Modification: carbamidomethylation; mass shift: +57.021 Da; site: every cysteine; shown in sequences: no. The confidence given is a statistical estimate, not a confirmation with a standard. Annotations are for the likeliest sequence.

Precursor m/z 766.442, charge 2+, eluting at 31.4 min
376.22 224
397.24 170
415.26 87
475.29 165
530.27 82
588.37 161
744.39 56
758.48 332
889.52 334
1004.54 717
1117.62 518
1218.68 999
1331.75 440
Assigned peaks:
- 376.22: y4
- 475.29: y5 +V
- 588.37: y6 +L
- 758.48: y8 +GL
- 889.52: y9 +M
- 1004.54: y10 +D
- 1117.62: y11 +L
- 1218.68: y12 +T
- 1331.75: y13 +I
Candidates:
  TVITLDMGLLVAGTK (prob. 99%)
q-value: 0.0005 | Neutral mass: 1530.869 Da

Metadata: Origin (species): Arabidopsis thaliana. Sample conditions: material: rosette leaf, StrepTactin affinity eluate. Proteins were digested with trypsin. Acquisition was done on Q Exactive.